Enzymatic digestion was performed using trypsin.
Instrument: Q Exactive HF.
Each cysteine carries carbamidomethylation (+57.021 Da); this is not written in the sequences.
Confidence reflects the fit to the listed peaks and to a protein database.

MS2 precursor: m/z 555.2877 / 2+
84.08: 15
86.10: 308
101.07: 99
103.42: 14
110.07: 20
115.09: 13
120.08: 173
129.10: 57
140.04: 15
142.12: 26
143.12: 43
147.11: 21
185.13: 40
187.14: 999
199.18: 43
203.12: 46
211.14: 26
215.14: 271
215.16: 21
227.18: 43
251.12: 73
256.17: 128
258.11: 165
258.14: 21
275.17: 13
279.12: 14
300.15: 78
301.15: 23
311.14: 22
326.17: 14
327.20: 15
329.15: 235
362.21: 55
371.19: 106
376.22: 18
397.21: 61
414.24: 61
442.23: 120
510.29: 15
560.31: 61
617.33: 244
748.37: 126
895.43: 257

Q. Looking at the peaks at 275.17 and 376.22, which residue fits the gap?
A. The gap amounts to 101.05; the matching residue is threonine (T) at residue mass 101.05.

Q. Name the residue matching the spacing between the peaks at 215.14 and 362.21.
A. The spacing comes out at 147.07. That corresponds to phenylalanine (F), residue mass 147.07.

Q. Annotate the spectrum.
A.
- 147.11: y1 +K
- 275.17: y2 +Q
- 376.22: y3 +T
- 560.31: y5 +PS
- 617.33: y6 +G
- 748.37: y7 +M
- 895.43: y8 +F
- 215.14: b2 +TI
- 362.21: b3 +F
- 129.10: y1-H2O
- 258.14: y2-NH3
- 187.14: a2
- 251.12: FM-CO internal
- 279.12: FM internal
- 84.08: Imm-K-NH3
- 86.10: Imm-L/I
- 101.07: Imm-Q
- 120.08: Imm-F

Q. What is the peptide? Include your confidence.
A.
1) TIFMGPSTQK | very strong

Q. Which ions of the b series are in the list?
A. b2 and b3.

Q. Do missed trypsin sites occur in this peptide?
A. There are none.